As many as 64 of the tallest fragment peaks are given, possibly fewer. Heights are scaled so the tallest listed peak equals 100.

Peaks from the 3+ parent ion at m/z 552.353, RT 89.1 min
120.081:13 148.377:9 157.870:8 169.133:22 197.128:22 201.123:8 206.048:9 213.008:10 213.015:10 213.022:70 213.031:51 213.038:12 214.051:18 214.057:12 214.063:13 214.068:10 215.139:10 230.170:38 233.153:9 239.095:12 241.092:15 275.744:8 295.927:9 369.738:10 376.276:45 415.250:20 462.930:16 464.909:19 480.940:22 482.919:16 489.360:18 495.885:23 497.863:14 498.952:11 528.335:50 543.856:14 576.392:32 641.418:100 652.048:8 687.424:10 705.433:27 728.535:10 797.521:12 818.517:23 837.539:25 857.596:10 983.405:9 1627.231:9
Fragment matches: y1 (376.276), y2 (489.360), y3 (576.392), y4 (705.433), y5 (818.517), b2 (415.250), b3 (528.335), b4 (641.418), b6 (837.539), y4-H2O (687.424), tag ion (230.170)
Call: [+229.1629]-QGLLPVLESLK[+229.1629] (0.99)
Formula: C71[13C]8H137N15[15N]2O20
Share of listed intensity explained: 41%
Bonds covered: 8 of 10
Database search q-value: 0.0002

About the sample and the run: Biological source: Equus caballus. The sample: strain: Warmblood; material: gluteus medius muscle; mixed groups: myofibrillar myopathy and control horses in one TMT10 set; extract: RIPA buffer protein extract, tryptic peptides. Protein digestion was performed with trypsin. Instrument | Q Exactive HF.